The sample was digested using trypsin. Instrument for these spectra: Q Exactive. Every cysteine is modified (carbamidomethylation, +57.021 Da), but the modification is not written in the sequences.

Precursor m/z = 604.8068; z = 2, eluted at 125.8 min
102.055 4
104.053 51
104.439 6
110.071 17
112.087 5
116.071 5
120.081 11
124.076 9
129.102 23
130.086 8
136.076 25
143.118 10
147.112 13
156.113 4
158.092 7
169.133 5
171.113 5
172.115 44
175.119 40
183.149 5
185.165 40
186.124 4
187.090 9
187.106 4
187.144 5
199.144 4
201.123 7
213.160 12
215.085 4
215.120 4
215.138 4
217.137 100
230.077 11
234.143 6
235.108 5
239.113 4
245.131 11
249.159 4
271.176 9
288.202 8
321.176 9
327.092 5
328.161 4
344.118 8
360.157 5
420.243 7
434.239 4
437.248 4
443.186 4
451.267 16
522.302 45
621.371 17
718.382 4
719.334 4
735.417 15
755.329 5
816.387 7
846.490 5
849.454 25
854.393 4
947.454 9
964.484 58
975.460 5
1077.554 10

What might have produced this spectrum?
MLDNNVAYLR
Match confidence: confident

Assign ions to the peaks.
{"104.053": "immonium M", "112.087": "immonium R-NH3", "136.076": "immonium Y", "143.118": "internal VA-CO", "158.092": "y1-NH3", "171.113": "internal VA", "175.119": "y1", "217.137": "a2", "230.077": "internal DN", "235.108": "internal AY", "245.131": "b2", "271.176": "y2-NH3", "288.202": "y2", "328.161": "internal NNV", "344.118": "internal DNN", "360.157": "b3", "434.239": "y3-NH3", "443.186": "internal DNNV", "451.267": "y3", "522.302": "y4", "621.371": "y5", "718.382": "y6-NH3", "735.417": "y6", "849.454": "y7", "947.454": "y8-NH3", "964.484": "y8", "1077.554": "y9"}

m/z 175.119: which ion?
The peak at m/z 175.119 is the ion y1, which here means the last residue (R), charge 1+.